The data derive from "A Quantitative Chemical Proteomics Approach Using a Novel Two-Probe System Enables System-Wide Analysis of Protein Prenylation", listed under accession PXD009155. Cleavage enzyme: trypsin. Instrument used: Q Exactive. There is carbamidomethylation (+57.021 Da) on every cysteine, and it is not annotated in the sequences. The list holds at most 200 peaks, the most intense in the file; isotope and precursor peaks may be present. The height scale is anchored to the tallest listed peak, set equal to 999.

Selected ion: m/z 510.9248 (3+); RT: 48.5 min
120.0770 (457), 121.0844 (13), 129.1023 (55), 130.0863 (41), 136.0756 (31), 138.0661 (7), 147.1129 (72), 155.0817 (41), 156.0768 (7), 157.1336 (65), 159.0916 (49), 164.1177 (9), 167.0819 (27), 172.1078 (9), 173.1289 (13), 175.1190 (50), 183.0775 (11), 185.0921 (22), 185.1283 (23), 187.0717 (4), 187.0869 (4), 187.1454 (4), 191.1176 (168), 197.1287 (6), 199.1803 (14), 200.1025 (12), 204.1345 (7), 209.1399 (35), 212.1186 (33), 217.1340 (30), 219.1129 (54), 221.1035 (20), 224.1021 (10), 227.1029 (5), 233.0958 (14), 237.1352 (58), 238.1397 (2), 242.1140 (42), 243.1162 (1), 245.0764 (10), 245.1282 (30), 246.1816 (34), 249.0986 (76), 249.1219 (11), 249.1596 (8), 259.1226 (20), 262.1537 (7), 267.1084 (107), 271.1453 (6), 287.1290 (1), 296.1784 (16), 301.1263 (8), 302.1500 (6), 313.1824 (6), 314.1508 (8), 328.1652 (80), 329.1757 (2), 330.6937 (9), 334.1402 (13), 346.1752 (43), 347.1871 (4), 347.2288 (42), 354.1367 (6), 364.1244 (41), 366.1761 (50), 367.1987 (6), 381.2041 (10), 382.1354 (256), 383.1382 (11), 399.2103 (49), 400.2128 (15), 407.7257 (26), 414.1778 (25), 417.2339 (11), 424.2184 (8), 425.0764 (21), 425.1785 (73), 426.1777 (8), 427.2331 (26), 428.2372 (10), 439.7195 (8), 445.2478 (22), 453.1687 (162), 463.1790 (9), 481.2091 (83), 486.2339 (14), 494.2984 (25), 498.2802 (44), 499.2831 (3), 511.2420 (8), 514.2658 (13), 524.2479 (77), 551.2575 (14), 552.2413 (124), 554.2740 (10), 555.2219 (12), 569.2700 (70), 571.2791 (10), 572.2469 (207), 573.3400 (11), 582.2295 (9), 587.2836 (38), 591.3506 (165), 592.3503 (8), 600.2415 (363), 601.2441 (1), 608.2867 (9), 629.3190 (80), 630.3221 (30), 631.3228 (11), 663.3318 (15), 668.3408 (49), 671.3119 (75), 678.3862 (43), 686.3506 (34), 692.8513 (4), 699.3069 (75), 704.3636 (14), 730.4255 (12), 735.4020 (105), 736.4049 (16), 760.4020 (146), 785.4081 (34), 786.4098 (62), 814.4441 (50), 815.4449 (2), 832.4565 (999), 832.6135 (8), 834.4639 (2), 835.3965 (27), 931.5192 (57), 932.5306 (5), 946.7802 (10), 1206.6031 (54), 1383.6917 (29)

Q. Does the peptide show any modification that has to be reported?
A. None.

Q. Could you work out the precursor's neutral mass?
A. Neutral mass = 3 × (m/z − 1.00728) = 1529.753 Da.

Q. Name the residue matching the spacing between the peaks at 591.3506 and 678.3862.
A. Gap of 87.0356 observed, consistent with residue mass 87.0320 for serine (S).

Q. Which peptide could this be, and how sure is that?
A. FADEHVPGSPFTVK
Assignment confidence: firm, 99%
Next best: none

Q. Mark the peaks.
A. y1-H2O+ = 129.10, y1-NH3+ = 130.09, y1+ = 147.11, int(PG) = 155.08, int(SP-H2O) = 167.08, int(SP) = 185.09, int(AD) = 187.07, a2+ = 191.12, int(VP) = 197.13, int(HV-CO) = 209.14, int(PF-CO) = 217.13, b2+ = 219.11, int(PGS-H2O) = 224.10, int(HV) = 237.14, int(HV) M+1 = 238.14, int(PGS) = 242.11, int(PGS) M+1 = 243.12, int(DE) = 245.08, int(PF) = 245.13, y2+ = 246.18, int(EH-H2O) = 249.10, int(FT) = 249.12, int(EH) = 267.11, y5++ = 296.18, int(PFT-H2O) = 328.17, b3+ = 334.14, int(PFT) = 346.18, y3+ = 347.23, int(DEH-H2O) = 364.12, int(EHV) = 366.18, int(DEH) = 382.14, int(DEH) M+1 = 383.14, y8-H2O++ = 407.73, int(PFTV) = 445.25, b4+ = 463.18, int(PGSPF) = 486.23, y4+ = 494.30, a5+ = 572.25, y5-H2O+ = 573.34, b5-H2O+ = 582.23, int(PGSPFT) = 587.28, y5+ = 591.35, y5+ M+1 = 592.35, b5+ = 600.24, b5+ M+1 = 601.24, a6+ = 671.31, y6+ = 678.39, b6+ = 699.31, y7+ = 735.40, y7+ M+1 = 736.40, y8-H2O+ = 814.44, y8-H2O+ M+1 = 815.44, y8+ = 832.46, y9+ = 931.52, y9+ M+1 = 932.53, y13+ = 1383.69

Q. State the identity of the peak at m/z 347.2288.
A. Peak at m/z 347.2288, assigned y3+: the last 3 residues (TVK), charge 1+.

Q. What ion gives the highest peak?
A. It is y8+ at m/z 832.4565: the last 8 residues (PGSPFTVK), charge 1+.

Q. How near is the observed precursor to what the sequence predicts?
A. A theoretical m/z of 510.9244 puts the error at +0.7 ppm.